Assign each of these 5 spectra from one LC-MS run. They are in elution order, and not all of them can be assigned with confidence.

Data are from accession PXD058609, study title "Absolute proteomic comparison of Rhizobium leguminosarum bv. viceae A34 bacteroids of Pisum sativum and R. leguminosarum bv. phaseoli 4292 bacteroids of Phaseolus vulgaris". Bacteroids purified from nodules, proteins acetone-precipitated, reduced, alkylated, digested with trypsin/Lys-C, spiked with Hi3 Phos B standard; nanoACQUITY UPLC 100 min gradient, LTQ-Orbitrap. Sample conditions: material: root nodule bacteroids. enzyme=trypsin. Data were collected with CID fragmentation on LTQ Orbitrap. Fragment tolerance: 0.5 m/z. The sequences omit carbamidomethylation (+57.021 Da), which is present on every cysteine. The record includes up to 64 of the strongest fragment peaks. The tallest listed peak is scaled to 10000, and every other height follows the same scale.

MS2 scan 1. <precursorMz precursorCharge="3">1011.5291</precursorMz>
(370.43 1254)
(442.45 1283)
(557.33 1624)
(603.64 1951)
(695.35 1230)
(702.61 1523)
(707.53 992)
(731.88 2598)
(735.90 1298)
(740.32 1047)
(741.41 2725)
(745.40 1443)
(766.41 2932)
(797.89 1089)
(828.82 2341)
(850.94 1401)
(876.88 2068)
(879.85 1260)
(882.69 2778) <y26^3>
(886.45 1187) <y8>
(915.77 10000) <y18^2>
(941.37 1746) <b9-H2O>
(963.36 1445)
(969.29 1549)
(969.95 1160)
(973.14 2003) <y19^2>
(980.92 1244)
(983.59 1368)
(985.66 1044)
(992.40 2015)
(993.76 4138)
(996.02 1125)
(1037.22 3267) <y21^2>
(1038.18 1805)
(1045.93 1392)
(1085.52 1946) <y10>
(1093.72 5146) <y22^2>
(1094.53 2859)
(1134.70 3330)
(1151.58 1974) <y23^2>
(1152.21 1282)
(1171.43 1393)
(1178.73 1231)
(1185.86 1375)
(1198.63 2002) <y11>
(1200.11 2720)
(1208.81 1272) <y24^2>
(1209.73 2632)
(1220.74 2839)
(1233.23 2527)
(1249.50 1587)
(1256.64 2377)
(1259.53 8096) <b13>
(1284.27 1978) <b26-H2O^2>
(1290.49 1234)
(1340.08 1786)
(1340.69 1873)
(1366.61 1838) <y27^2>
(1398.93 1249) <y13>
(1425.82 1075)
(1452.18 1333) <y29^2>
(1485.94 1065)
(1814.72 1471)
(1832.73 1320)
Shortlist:
1. EVASKTN(+0.98)DIAGDGTTTATVLAQAIVREGNK via the M+1 peak - 85%

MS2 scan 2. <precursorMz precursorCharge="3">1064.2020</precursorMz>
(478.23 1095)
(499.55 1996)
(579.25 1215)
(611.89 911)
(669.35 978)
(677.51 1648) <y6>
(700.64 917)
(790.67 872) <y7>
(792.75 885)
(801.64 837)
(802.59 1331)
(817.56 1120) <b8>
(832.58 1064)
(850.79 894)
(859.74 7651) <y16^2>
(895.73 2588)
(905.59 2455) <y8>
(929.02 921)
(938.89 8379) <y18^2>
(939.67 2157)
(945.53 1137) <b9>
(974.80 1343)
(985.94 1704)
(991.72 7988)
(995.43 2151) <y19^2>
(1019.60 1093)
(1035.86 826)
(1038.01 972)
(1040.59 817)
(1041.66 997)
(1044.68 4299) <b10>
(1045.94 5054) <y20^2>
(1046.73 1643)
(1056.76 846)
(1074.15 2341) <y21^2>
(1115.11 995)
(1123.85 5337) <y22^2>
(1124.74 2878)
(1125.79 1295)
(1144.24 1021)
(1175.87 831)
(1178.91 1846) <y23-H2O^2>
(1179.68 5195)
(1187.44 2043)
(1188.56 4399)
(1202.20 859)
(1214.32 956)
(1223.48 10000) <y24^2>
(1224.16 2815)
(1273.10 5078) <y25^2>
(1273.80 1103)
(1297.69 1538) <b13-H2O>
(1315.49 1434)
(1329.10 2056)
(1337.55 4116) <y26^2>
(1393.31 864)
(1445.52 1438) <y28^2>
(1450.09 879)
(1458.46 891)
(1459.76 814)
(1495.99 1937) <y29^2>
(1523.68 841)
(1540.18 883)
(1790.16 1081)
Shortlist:
1. ISTSEEVAQVGTISAN(+0.98)GDKQVGLDIAEAMQK - 50%
2. ISTSEEVAQVGTISANGDKQ(+0.98)VGLDIAEAMQK - 10%
Positional isomers that this scan does not fully resolve.

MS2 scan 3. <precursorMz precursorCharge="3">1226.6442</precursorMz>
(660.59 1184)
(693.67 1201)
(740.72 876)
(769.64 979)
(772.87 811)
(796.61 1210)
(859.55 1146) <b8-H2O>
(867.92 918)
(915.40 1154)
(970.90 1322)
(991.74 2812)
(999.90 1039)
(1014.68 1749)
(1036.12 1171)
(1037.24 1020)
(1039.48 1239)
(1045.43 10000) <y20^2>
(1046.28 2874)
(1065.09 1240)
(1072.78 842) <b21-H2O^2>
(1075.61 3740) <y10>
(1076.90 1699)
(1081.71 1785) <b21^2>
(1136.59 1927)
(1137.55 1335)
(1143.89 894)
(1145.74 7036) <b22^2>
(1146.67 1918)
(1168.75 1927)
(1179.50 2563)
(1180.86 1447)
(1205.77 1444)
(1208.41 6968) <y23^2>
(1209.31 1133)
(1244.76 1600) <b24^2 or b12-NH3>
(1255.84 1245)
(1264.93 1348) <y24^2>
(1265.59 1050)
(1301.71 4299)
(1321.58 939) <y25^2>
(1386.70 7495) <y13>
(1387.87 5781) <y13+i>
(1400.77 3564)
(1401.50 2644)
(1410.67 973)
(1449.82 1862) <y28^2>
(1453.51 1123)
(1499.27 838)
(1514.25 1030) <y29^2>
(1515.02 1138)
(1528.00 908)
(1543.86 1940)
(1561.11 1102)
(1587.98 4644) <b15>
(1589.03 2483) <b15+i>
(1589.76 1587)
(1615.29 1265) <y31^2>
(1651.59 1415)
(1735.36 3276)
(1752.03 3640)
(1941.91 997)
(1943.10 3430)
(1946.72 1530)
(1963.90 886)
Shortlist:
1. FTQANSEVSALLGRIPSAVGYQPTLSTDLGGLQER via the M+2 peak - 40%
2. FTQANSEVSALLGRIPSAVGYQ(+0.98)PTLSTDLGGLQER via the M+1 peak - 35%
3. FTQAN(+0.98)SEVSALLGRIPSAVGYQPTLSTDLGGLQER via the M+1 peak - 10%
Either deamidation, or the instrument picked a heavier isotope.

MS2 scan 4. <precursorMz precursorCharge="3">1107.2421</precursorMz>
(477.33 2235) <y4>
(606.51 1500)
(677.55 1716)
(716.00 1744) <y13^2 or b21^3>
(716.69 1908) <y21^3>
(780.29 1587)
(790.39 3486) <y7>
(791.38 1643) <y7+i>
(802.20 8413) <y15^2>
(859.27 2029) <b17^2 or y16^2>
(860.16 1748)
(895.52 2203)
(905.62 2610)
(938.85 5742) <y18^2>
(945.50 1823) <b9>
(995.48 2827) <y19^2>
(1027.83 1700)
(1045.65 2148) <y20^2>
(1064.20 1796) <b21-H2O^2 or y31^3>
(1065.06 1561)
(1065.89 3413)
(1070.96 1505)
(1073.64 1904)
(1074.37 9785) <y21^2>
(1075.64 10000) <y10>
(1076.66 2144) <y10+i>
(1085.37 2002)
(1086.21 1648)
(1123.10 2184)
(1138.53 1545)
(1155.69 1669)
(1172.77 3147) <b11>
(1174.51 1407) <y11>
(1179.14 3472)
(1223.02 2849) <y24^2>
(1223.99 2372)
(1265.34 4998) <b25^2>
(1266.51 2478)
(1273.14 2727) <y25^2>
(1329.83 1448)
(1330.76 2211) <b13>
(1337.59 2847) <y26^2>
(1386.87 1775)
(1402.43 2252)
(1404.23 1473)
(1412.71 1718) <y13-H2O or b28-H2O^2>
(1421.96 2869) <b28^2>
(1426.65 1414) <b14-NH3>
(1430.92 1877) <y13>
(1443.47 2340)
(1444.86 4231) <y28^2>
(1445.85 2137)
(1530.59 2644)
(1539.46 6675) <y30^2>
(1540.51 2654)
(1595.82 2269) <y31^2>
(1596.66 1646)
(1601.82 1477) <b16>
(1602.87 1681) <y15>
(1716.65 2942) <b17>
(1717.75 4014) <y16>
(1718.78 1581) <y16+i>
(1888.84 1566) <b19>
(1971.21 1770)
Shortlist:
1. KISTSEEVAQVGTISAN(+0.98)GDKQVGLDIAEAMQK via the M+1 peak - 90%

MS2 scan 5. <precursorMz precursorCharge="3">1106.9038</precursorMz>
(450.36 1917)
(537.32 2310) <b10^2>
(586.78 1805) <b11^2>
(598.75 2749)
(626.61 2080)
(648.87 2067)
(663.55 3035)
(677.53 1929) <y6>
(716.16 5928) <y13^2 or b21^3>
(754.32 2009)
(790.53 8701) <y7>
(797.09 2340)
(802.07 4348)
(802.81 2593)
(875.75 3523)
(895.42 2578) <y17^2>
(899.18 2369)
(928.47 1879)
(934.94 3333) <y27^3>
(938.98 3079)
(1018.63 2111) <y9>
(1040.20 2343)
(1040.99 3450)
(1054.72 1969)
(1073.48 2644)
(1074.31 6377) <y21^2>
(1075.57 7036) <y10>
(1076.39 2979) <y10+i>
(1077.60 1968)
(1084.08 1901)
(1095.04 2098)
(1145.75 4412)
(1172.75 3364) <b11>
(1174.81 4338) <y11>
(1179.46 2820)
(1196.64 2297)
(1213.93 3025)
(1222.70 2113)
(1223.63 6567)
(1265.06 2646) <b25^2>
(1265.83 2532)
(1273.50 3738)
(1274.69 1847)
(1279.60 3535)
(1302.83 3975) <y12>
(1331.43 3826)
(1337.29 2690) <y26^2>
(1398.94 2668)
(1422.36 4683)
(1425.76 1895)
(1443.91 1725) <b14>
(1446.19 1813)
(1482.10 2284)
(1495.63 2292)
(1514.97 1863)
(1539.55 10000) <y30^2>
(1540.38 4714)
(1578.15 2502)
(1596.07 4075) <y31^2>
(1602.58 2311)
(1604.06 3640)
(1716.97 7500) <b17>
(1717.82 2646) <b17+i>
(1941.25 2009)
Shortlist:
1. KISTSEEVAQVGTISAN(+0.98)GDKQVGLDIAEAMQK - 95%